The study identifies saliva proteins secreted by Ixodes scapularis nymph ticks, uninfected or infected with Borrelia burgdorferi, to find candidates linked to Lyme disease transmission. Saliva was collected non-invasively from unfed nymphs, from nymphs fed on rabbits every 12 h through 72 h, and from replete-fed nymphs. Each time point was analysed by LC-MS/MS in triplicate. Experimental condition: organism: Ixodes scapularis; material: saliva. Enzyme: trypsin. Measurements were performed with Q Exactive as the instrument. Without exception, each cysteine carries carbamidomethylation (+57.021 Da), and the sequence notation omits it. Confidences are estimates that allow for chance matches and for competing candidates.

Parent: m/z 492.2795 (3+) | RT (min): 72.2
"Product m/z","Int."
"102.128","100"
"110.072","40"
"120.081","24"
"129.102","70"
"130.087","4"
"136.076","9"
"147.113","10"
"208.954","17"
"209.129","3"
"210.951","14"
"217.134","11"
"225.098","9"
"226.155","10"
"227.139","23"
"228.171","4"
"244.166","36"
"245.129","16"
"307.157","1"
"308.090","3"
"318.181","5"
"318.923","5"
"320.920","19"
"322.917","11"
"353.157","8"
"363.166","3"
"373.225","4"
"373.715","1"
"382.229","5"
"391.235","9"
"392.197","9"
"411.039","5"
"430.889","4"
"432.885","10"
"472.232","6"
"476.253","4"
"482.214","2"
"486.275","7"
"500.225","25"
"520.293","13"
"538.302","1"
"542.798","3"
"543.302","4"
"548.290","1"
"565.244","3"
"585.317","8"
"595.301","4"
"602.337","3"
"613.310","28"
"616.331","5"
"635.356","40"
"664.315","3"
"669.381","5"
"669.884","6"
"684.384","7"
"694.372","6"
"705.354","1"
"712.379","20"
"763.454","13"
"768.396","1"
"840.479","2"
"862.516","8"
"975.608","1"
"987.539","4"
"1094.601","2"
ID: HSGAFLVKPFFPK
P(correct): 0.99
PTMs: none | Matched intensity: 70% | Bond coverage: 11 of 12
Assignments:
110.072,immonium H
120.081,immonium F
129.102,y1-H2O
130.087,y1-NH3
147.113,y1
217.134,internal PF-CO
225.098,b2
226.155,y2-H2O
227.139,y2-NH3
228.171,internal VK
244.166,y2
245.129,internal PF
307.157,b6^2
318.181,y5^2
353.157,b4
363.166,internal SGAF
373.225,y3-H2O
373.715,y6-NH3^2
382.229,y6^2
391.235,y3
392.197,internal PFF
472.232,a5
482.214,b5-H2O
486.275,precursor-H2O^3
500.225,b5
520.293,y4-H2O
538.302,y4
542.798,b10^2
543.302,b10^2 13C
585.317,a6
595.301,b6-H2O
613.310,b6
616.331,b11^2
635.356,y5
669.381,y12^2
669.884,y12^2 13C
684.384,a7
694.372,b7-H2O
712.379,b7
763.454,y6
840.479,b8
862.516,y7
975.608,y8